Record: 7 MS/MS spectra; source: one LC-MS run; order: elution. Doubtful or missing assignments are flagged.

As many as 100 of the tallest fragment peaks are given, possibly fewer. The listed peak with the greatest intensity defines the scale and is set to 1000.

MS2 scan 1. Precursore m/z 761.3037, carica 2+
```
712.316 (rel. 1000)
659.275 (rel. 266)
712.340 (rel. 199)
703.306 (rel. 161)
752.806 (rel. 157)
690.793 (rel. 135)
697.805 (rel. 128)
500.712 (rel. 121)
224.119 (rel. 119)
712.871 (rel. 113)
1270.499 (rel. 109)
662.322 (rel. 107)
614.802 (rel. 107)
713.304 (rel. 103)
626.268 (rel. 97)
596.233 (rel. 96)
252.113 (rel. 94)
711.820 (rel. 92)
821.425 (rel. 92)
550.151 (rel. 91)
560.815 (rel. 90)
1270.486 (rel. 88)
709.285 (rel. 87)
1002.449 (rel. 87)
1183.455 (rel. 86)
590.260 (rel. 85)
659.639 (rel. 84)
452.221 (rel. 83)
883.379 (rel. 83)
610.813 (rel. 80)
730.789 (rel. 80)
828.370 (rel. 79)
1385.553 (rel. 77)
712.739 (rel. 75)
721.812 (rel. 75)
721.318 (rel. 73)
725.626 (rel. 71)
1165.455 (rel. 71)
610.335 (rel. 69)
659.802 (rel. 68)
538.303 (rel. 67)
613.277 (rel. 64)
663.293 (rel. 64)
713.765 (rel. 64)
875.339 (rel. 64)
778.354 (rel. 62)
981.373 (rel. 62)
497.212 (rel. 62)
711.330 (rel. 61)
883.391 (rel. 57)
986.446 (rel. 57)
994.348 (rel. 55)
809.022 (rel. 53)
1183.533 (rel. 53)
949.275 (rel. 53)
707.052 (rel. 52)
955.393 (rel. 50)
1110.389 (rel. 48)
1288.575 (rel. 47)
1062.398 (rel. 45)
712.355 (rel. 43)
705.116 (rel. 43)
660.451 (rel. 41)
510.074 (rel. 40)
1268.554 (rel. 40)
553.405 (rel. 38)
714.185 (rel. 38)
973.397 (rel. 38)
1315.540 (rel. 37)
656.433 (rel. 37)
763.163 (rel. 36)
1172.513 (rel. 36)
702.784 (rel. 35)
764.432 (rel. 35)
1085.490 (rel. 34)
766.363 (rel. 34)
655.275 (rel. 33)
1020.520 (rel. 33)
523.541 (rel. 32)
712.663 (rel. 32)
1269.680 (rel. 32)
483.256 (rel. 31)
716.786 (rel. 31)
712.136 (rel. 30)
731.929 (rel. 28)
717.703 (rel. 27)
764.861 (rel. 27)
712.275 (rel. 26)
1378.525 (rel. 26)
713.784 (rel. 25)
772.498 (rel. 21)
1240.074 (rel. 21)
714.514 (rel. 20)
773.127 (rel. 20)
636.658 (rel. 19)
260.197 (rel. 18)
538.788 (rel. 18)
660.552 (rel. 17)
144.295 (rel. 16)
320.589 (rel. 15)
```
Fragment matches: 252.113: b2, 452.221: y4, 712.316: p-H3PO4^2, 883.391: y9-H3PO4, 981.373: y9, 1085.490: y11-H3PO4, 1110.389: b11-NH3, 1165.455: y11-H2O, 1172.513: y12-H3PO4, 1183.455: y11, 1270.499: y12
Leading candidate: HNSTTSSTSS[+79.9663]GGYR
ID confidence: 0.20
Competing matches: HNSTTSS[+79.9663]TSSGGYR (0.20); HNSTTSSTS[+79.9663]SGGYR (0.15); HNSTTS[+79.9663]STSSGGYR (0.15); something unlisted (0.30)

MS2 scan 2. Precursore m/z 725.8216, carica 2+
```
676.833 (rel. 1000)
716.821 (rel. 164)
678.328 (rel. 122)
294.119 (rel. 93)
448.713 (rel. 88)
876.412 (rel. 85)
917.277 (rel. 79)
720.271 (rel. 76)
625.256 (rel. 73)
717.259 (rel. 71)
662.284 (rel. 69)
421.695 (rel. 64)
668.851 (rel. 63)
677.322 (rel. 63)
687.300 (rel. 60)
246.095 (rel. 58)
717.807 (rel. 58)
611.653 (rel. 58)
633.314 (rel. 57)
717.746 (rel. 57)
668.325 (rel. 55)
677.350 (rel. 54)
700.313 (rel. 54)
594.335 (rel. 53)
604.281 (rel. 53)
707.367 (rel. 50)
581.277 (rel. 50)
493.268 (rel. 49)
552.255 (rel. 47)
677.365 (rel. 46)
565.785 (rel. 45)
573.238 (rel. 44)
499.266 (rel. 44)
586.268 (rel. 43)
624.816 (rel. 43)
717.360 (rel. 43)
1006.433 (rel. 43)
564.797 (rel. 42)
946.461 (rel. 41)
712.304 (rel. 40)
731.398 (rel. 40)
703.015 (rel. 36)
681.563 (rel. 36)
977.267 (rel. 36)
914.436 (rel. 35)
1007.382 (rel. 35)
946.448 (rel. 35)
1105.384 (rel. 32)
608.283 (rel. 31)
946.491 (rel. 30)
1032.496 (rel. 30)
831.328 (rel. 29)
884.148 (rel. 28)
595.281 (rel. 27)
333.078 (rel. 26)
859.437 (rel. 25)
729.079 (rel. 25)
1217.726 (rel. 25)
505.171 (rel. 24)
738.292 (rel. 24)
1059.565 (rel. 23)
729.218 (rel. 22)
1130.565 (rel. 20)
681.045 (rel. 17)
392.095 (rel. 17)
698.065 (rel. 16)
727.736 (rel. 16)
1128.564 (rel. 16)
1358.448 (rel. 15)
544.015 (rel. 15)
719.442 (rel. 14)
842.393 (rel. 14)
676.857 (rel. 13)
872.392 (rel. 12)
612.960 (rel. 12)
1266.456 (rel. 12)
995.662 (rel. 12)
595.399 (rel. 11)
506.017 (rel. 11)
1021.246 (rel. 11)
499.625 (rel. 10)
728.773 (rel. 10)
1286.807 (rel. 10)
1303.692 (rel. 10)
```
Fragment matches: 294.119: b3-H3PO4, 392.095: b3, 493.268: y5, 505.171: b4, 564.797: y11-H3PO4^2, 633.314: y12-H3PO4^2, 676.833: p-H3PO4^2, 716.821: p-H2O^2, 720.271: b6, 842.393: y8-NH3, 859.437: y8, 946.461: y9, 1032.496: b10-H3PO4, 1128.564: y11-H3PO4
Leading candidate: SHS[+79.9663]LSQHTATSSK
ID confidence: 0.90
Competing matches: S[+79.9663]HSLSQHTATSSK (0.10)
Calculated monoisotopic mass: 1449.6249 Da
Error: +2.6 ppm
Bond coverage: 5 of 12
Order not fixed by the main ion series: S1-S3, H7-T8, A9-K13

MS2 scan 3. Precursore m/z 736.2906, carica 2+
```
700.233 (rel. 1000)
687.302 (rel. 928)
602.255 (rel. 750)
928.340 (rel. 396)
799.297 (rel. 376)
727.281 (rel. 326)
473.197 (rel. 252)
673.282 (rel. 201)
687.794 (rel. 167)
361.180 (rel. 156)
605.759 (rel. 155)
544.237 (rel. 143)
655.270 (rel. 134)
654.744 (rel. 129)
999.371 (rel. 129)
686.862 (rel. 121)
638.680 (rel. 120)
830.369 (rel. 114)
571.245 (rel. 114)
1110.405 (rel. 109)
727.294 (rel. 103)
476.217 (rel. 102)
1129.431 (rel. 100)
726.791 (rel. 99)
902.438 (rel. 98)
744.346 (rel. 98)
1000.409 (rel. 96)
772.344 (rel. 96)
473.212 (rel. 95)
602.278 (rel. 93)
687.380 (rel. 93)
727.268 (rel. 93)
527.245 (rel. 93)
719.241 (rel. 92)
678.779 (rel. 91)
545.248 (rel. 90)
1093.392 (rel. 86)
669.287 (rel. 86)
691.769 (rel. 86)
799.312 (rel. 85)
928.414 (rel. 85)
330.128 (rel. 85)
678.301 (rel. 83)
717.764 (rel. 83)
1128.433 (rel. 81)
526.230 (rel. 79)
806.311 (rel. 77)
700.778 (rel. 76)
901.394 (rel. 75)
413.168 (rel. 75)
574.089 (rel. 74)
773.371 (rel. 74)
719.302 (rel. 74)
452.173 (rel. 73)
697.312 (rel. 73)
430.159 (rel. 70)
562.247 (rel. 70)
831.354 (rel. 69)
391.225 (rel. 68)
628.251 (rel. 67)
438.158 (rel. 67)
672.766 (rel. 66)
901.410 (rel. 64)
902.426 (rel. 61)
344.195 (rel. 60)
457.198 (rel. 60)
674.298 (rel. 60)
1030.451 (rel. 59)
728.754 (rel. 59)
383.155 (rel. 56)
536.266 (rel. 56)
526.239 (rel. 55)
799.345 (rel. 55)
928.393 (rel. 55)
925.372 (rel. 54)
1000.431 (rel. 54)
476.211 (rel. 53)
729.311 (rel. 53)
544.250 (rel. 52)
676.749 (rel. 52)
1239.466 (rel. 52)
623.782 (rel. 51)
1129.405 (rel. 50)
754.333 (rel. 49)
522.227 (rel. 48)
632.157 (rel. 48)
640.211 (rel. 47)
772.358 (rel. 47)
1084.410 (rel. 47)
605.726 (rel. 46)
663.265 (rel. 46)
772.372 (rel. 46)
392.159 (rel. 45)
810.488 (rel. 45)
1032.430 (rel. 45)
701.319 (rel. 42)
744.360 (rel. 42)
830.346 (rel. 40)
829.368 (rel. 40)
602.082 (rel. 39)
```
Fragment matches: 330.128: int. EAE, 361.180: y3, 473.197: b5, 476.211: y4, 526.230: b6-H2O, 544.237: b6, 602.255: y6-H3PO4, 655.270: b7-H2O, 663.265: y12-H2O^2, 673.282: b7, 687.302: p-H3PO4^2, 691.769: y13-H2O^2, 700.233: y6, 700.778: y13^2, 701.319: y7-H3PO4, 727.281: p-H2O^2, 754.333: b8-H2O, 772.344: b8, 799.297: y7, 829.368: b9, 830.369: y8-H3PO4, 901.394: y9-H3PO4, 928.340: y8, 999.371: y9, 1030.451: y10-H3PO4, 1093.392: b11-H2O, 1110.405: y10-H2O, 1128.433: y10, 1129.431: y10 13C, 1239.466: y11-NH3
Leading candidate: AGSQEAEVGS[+79.9663]DGER
ID confidence: 0.99
Competing matches: none
Calculated monoisotopic mass: 1470.5624 Da
Error: +2.9 ppm
Bond coverage: 9 of 13
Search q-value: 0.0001
Order not fixed by the main ion series: G2-Q4, G12-R14

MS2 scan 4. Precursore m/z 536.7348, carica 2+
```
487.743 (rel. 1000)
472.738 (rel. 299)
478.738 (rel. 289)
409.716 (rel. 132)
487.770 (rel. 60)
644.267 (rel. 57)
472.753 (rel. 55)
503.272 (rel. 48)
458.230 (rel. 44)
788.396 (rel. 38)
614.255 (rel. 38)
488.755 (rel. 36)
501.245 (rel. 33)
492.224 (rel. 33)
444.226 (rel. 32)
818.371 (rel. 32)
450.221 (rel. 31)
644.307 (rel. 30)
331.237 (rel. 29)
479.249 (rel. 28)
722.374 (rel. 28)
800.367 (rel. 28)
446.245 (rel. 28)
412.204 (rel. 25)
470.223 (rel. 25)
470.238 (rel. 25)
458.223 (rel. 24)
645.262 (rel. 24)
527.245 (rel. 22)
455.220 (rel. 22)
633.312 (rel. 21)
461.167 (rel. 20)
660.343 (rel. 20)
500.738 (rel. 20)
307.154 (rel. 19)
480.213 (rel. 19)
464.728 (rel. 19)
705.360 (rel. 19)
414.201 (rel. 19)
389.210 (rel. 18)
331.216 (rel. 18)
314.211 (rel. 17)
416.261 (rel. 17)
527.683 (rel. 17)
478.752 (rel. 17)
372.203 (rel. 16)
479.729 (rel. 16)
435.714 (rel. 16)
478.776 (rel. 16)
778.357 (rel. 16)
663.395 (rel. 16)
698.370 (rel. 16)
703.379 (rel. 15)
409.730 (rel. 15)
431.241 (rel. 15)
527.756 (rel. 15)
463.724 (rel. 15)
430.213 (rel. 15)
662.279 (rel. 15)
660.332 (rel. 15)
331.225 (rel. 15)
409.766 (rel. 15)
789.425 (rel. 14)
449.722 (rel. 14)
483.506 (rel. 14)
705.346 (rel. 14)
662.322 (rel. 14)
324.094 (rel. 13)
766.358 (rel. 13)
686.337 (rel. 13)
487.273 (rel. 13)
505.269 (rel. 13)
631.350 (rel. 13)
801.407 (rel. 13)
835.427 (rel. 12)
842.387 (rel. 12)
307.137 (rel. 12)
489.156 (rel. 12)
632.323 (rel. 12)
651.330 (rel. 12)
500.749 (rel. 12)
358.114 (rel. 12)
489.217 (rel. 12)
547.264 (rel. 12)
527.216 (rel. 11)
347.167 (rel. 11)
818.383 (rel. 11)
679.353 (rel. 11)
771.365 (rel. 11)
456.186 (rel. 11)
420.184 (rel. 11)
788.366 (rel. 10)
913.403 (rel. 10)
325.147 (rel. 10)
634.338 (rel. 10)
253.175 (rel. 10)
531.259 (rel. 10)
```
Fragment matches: 324.094: a3, 325.147: b4-H3PO4, 331.216: y2, 409.716: y7^2, 444.226: y8-H3PO4^2, 446.245: y3, 487.743: p-H3PO4^2, 503.272: y4, 632.323: y5-H2O, 633.312: y5-NH3, 644.267: b7-H3PO4, 800.367: b8-H3PO4, 801.407: y7-NH3
Leading candidate: SS[+79.9663]PAFGDRR
ID confidence: 0.90
Competing matches: S[+79.9663]SPAFGDRR (0.05)
Calculated monoisotopic mass: 1071.4499 Da
Error: +4.8 ppm
Bond coverage: 4 of 8
Order not fixed by the main ion series: S1-S2, P3-F5

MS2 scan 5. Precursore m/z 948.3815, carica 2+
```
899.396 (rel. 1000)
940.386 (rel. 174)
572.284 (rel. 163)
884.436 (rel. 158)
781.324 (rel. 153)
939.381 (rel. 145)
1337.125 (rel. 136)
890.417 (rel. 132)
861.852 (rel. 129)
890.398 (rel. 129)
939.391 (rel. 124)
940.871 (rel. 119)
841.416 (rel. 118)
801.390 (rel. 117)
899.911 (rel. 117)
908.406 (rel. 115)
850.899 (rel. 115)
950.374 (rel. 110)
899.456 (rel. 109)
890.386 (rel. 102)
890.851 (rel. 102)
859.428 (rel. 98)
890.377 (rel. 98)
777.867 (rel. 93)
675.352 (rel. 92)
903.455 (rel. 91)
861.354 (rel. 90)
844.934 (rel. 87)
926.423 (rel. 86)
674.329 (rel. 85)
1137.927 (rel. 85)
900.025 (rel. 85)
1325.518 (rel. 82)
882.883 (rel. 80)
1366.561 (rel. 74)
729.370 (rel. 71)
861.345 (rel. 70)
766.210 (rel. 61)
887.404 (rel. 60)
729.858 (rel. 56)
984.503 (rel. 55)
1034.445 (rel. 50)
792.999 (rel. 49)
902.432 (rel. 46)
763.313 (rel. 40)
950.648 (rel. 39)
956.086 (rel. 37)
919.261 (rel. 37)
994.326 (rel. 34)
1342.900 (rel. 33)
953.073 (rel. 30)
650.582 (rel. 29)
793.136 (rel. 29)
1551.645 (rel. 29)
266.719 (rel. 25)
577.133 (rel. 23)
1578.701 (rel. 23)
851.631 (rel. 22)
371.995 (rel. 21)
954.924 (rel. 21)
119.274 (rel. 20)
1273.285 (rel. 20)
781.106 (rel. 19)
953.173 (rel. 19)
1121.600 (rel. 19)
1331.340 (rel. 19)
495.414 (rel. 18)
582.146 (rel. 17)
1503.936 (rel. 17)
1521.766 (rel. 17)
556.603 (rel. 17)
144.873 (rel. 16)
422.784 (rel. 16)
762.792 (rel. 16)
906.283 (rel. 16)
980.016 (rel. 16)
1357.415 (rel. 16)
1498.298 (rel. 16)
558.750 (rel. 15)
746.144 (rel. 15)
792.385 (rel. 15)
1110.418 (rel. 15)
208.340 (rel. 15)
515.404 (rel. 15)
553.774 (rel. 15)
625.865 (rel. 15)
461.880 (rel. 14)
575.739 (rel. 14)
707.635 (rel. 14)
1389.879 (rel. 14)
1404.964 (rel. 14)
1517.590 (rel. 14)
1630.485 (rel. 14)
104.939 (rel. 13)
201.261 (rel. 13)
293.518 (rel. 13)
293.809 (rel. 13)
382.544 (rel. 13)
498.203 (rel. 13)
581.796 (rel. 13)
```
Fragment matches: 572.284: y6, 766.210: b6, 781.324: b7-H3PO4, 801.390: y8, 861.345: y15^2, 861.852: y15^2 13C, 884.436: y9-H2O, 899.396: p-H3PO4^2, 902.432: y9, 939.381: p-H2O^2, 994.326: b8, 1517.590: b14-H2O
Leading candidate: SSS[+79.9663]TRS[+79.9663]IDTQTPGGADR
ID confidence: 0.25
Competing matches: SSST[+79.9663]RS[+79.9663]IDTQTPGGADR (0.15); S[+79.9663]SSTRS[+79.9663]IDTQTPGGADR (0.15); S[+79.9663]SS[+79.9663]TRSIDTQTPGGADR (0.05); something unlisted (0.40)

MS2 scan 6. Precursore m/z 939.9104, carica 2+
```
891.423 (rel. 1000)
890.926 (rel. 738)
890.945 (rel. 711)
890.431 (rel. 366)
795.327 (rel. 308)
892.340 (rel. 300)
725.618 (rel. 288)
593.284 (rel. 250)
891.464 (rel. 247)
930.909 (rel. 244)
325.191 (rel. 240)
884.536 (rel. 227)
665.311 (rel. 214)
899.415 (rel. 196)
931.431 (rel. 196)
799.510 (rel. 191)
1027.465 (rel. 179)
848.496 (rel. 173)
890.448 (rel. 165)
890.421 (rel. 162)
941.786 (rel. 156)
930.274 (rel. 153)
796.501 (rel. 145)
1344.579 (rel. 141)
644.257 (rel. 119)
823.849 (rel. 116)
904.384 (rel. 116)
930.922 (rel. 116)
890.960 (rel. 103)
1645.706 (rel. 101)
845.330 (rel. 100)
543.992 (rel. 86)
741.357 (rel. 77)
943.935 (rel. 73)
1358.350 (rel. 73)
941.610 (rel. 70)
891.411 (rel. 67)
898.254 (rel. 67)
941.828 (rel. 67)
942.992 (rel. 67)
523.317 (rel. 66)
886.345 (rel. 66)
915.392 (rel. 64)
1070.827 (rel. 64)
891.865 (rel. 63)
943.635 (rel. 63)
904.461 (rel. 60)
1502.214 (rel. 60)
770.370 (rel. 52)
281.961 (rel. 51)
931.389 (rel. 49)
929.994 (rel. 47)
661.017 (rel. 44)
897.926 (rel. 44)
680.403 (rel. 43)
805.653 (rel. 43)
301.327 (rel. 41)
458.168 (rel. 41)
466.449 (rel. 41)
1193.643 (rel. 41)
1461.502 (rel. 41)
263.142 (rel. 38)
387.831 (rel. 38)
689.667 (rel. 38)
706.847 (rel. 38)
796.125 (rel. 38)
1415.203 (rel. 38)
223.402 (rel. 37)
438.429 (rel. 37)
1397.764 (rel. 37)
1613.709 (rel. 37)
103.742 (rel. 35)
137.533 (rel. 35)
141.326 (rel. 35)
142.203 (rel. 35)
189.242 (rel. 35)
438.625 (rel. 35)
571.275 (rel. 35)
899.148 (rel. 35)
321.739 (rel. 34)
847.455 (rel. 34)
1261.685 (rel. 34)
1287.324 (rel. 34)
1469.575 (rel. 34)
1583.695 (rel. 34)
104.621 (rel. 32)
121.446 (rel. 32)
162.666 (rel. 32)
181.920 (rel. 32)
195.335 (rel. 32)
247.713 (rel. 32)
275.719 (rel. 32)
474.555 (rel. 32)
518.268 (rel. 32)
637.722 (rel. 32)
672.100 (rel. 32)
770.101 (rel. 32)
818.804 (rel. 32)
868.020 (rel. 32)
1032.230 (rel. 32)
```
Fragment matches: 665.311: b5, 795.327: y7, 890.926: p-H3PO4^2, 899.415: b7, 930.909: p-H2O^2, 931.389: p-NH3^2, 1027.465: b8
Leading candidate: RVS[+79.9663]LEPHQGPGTPES[+79.9663]K
ID confidence: 0.75
Competing matches: RVS[+79.9663]LEPHQGPGT[+79.9663]PESK (0.15)

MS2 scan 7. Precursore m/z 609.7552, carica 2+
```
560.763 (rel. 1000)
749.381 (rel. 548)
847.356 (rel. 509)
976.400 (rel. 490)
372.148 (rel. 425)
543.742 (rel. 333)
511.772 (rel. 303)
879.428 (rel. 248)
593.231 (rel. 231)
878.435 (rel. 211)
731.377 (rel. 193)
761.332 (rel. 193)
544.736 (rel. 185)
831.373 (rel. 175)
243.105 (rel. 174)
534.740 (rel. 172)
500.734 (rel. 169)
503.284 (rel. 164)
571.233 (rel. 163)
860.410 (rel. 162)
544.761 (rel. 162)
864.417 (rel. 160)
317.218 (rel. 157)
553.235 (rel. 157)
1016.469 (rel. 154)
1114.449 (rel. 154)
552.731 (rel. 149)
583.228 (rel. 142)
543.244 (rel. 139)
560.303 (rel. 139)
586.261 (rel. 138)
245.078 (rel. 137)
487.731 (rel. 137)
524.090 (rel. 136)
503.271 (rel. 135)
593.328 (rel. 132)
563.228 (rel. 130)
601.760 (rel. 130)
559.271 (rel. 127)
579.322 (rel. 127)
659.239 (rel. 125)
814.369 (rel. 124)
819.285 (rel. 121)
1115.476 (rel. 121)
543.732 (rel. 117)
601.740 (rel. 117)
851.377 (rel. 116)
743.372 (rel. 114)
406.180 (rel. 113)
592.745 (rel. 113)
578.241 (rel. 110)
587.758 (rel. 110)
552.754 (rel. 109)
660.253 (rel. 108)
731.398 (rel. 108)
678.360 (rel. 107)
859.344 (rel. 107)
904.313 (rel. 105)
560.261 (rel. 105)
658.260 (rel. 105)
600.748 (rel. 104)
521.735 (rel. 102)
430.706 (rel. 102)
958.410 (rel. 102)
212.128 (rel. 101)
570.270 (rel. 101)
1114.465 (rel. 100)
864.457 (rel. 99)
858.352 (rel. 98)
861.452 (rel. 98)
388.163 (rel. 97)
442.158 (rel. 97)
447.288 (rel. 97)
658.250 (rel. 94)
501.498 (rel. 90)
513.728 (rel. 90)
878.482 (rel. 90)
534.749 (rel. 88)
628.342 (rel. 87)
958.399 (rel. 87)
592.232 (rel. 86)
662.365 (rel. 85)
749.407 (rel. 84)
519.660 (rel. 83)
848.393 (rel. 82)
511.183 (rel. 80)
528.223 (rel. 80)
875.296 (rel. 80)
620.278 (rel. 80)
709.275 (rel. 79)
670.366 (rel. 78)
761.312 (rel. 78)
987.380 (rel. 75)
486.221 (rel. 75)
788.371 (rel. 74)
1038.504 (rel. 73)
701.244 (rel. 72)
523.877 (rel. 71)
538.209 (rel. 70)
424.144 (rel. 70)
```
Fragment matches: 243.105: b2, 317.218: y3, 372.148: b3, 442.158: b4-NH3, 543.732: y9-H2O^2, 552.731: y9^2, 553.235: y9^2 13C, 560.763: p-H3PO4^2, 593.328: y5, 600.748: p-H2O^2, 749.381: y7-H3PO4, 847.356: y7, 958.399: y8-H2O, 976.400: y8
Leading candidate: NQESS[+79.9663]FEAVK
ID confidence: 0.90
Competing matches: NQES[+79.9663]SFEAVK (0.05)
Calculated monoisotopic mass: 1217.4965 Da
Error: -0.6 ppm
Bond coverage: 5 of 9
Order not fixed by the main ion series: S4-S5, F6-E7, A8-K10

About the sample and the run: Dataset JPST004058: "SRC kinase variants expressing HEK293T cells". This one is from Homo sapiens. The proteins had been digested by trypsin.